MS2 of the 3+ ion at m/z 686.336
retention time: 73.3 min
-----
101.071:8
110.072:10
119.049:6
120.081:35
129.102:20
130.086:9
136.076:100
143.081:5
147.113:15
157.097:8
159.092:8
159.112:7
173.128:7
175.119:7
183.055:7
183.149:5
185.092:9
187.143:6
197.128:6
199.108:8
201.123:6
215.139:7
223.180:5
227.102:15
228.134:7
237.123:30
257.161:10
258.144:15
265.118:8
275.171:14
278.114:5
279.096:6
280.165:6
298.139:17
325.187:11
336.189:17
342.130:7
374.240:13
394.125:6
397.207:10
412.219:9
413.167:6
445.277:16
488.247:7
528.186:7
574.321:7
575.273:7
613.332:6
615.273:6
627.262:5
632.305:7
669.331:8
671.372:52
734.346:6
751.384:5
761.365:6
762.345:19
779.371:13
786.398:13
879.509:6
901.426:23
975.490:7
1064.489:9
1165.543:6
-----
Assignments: 147.11 y1, 275.17 y2, 374.24 y3, 445.28 y4, 574.32 y5, 671.37 y6, 336.19 y6++, 786.40 y7, 901.43 y8, 1064.49 y9, 1165.54 y10, 185.09 b2, 412.22 b4, 632.31 b6, 779.37 b7, 129.10 y1-H2O, 130.09 y1-NH3, 257.16 y2-H2O, 258.14 y2-NH3, 280.17 b3-H2O, 615.27 b6-NH3, 761.37 b7-H2O, 762.35 b7-NH3, 975.49 b9-H2O, 157.10 a2, 187.14 IT-CO internal, 197.13 IT-H2O internal, 199.11 PE-CO internal, 215.14 IT internal, 227.10 PE internal, 228.13 LN internal, 237.12 TY-CO internal, 265.12 TY internal, 278.11 NY internal, 279.10 YD internal, 298.14 PEA internal, 325.19 PLN internal, 342.13 DPE internal, 394.13 YDD internal, 397.21 PEAV internal, 413.17 DPEA internal, 488.25 PLNY internal, 101.07 imm. Q, 120.08 imm. F, 136.08 imm. Y
Best candidate: SPLNYGFITYDDPEAVQK
Certainty: 0.99
Calculated monoisotopic mass: 2055.9789 Da; Matched intensity: 84%; Backbone bonds with an ion: 14 of 17; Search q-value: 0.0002; From protein: Rasputin (rin, Q9NH72); Protein positions: 538-555; Taxon: Drosophila melanogaster; Stretches of unproven order: S1-P2, L3-N4, Y5-G6

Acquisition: The sample analysed here came from Drosophila melanogaster. Protease used: trypsin. Instrument = Q Exactive; fragmentation = HCD.